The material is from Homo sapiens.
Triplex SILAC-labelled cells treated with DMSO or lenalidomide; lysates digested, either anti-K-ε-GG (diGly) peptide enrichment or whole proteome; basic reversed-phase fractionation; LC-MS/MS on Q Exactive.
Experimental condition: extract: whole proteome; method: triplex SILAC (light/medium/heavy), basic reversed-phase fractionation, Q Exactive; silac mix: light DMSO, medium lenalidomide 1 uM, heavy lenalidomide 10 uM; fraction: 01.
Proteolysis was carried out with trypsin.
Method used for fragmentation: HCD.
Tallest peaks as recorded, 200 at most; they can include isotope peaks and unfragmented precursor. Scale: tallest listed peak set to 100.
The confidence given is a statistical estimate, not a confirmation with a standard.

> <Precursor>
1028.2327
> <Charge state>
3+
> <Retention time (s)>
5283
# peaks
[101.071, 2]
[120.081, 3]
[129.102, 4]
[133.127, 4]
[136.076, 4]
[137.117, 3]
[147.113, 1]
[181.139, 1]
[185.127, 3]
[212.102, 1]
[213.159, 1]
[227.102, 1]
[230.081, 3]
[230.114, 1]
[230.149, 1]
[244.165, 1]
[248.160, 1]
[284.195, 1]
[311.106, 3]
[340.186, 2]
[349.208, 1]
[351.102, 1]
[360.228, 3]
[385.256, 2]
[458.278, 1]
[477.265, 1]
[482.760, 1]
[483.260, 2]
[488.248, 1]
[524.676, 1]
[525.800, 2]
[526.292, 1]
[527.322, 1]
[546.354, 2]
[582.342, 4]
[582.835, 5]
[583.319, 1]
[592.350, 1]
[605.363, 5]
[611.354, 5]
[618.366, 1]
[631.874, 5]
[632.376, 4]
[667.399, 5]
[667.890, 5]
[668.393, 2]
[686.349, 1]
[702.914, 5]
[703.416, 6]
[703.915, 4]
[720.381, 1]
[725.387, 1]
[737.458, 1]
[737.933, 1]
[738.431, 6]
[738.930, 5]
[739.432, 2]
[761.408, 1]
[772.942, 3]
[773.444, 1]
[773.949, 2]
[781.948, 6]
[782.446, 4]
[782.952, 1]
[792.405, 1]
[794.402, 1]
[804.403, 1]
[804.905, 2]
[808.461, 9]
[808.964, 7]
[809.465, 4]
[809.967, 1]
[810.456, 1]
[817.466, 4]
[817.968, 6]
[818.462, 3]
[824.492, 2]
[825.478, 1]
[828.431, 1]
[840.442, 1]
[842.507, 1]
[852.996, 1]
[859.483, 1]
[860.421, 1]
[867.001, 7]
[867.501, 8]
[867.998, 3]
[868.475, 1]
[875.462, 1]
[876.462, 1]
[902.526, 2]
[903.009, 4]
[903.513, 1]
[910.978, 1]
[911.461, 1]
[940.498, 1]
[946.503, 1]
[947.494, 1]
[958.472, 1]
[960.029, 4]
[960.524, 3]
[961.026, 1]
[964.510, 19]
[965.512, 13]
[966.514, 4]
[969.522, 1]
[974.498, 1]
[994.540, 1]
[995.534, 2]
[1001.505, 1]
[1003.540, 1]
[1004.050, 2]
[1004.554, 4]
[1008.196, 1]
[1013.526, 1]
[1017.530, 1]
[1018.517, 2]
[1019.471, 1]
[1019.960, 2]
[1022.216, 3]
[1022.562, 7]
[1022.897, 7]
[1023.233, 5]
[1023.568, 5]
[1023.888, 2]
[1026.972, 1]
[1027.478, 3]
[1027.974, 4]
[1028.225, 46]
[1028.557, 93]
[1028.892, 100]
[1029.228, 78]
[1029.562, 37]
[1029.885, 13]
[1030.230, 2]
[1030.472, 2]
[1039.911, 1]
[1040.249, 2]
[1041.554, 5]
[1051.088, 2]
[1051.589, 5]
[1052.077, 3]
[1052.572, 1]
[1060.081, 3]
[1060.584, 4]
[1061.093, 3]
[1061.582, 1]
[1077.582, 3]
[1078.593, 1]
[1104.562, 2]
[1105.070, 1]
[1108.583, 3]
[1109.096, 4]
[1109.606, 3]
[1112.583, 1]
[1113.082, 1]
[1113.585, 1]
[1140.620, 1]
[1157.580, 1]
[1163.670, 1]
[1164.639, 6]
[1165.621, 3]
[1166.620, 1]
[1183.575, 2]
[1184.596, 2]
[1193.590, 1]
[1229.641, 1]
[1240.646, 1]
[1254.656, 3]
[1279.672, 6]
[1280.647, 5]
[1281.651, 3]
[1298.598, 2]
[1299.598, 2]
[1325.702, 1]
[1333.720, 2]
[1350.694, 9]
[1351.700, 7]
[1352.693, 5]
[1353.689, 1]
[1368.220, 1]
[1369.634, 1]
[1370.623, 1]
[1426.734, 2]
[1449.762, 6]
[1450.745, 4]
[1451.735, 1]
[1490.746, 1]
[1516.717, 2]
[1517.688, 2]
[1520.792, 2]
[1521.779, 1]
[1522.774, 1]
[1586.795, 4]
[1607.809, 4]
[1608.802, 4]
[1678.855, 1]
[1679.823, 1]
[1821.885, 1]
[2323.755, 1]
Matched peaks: 147.113 y1 +K, 248.160 y2 +T, 349.208 y3 +T, 477.265 y4 +Q, 605.363 y5 +K, 720.381 y6 +D, 964.510 y8 +PF, 482.760 y8++, 1077.582 y9 +L, 1164.639 y10 +S, 1279.672 y11 +D, 1350.694 y12 +A, 1449.762 y13 +V, 725.387 y13++, 1520.792 y14 +A, 1607.809 y15 +S, 804.403 y15++, 1678.855 y16 +A, 875.462 y17++ +A, 910.978 y18++ +A, 527.322 b4, 737.458 b6 +PL, 824.492 b7 +S, 525.800 b9++ +PE, 1163.670 b10 +L, 582.342 b10++, 631.874 b11++ +V, 667.399 b12++ +A, 702.914 b13++ +A, 738.431 b14++ +A, 781.948 b15++ +S, 817.466 b16++ +A, 867.001 b17++ +V, 902.526 b18++ +A, 960.029 b19++ +D, 1003.540 b20++ +S, 1060.081 b21++ +L, 129.102 y1-H2O, 230.149 y2-H2O, 946.503 y8-H2O, 947.494 y8-NH3, 360.228 b6-H2O++, 772.942 b15-H2O++, 808.461 b16-H2O++, 994.540 b20-H2O++, 1051.088 b21-H2O++, 1051.589 b21-NH3++, 1022.216 p-H2O+++, 1022.562 p-NH3+++, 1028.225 p+++, 212.102 internal-QT-H2O, 213.159 internal-LV, 227.102 internal-EP, 230.114 internal-QT, 284.195 internal-LVA, 340.186 internal-IEP, 488.248 internal-PFDK, 101.071 Imm-Q, 120.081 Imm-F, 632.376 b11++ M+1, 703.416 b13++ M+1, 703.915 b13++ M+2, 738.930 b14++ M+1, 739.432 b14++ M+2, 773.444 b15-H2O++ M+1, 773.949 b15-H2O++ M+2, 782.446 b15++ M+1, 782.952 b15++ M+2, 808.964 b16-H2O++ M+1, 809.465 b16-H2O++ M+2, 809.967 b16-H2O++ M+3, 817.968 b16++ M+1, 867.501 b17++ M+1, 867.998 b17++ M+2, 960.524 b19++ M+1, 961.026 b19++ M+2, 965.512 y8 M+1, 966.514 y8 M+2, 1022.897 p-NH3+++ M+1, 1023.233 p-NH3+++ M+2, 1023.568 p-NH3+++ M+3, 1028.557 p+++ M+1, 1028.892 p+++ M+2, 1029.228 p+++ M+3, 1060.584 b21++ M+1, 1061.093 b21++ M+2, 1078.593 y9 M+1, 1351.700 y12 M+1, 1352.693 y12 M+2, 1353.689 y12 M+3, 1608.802 y15 M+1
Leading candidate: KRIEPLSPELVAAASAVADSLPFDKQTTK
P(correct): 0.99
Cleavages seen: 22 of 28
Residues whose order the peaks leave open: K1-E4, P5-L6, P8-E9, P22-F23